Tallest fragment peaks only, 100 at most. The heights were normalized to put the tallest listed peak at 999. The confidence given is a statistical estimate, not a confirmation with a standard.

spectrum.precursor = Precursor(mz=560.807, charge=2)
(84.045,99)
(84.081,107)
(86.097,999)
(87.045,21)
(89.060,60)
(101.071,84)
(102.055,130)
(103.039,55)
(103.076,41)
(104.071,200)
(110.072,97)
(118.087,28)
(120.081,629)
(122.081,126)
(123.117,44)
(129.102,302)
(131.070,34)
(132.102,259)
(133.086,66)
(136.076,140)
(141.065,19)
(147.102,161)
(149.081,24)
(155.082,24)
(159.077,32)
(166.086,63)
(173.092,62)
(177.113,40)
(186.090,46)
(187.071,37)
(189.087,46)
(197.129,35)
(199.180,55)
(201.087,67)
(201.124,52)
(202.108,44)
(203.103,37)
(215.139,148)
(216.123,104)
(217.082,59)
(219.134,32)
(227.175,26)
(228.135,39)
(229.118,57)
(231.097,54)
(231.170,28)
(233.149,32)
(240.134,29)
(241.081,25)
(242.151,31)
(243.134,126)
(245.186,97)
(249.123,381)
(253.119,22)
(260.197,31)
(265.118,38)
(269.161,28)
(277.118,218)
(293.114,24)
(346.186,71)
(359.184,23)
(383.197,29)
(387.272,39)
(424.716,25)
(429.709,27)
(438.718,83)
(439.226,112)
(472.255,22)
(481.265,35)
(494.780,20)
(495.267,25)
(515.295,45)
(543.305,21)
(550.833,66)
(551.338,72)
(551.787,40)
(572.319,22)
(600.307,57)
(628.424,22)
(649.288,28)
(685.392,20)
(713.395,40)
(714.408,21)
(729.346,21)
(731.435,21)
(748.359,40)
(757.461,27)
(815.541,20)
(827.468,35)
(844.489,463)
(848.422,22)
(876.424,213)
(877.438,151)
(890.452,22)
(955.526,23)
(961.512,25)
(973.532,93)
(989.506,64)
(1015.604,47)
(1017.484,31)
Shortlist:
1) FESERVQLL [99%]
Molecular formula: C50H81N13O16 | Species: Homo sapiens
What each peak is: 132.102 (y(1)), 245.186 (y(2)), 628.424 (y(5)), 757.461 (y(6)), 844.489 (y(7)), 973.532 (y(8)), 277.118 (b(2)), 649.288 (b(5)), 748.359 (b(6)), 876.424 (b(7)), 438.718 (b(7)^2), 989.506 (b(8)), 227.175 (y(2)-H2O), 827.468 (y(7)-NH3), 955.526 (y(8)-H2O), 429.709 (b(7)-H2O^2), 249.123 (a(2)), 848.422 (a(7)), 961.512 (a(8)), 189.087 (int ES-CO), 217.082 (int ES), 228.135 (int VQ), 242.151 (int QL), 472.255 (int SERV), 84.045 (immonium E-H2O), 86.097 (immonium L/I), 101.071 (immonium Q), 102.055 (immonium E), 120.081 (immonium F)

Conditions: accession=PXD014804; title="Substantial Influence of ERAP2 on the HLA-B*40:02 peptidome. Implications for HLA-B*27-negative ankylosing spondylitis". The sample derives from Homo sapiens. Recorded for this sample: strain: HMy2.C1R transfected with HLA-B*40:02; material: B lymphoblastoid cells; extract: HLA class I-bound peptides (W6/32 immunoaffinity, acid elution). Which protease was used? None; the peptides were measured undigested. The instrument was Q Exactive, and the fragmentation method was HCD.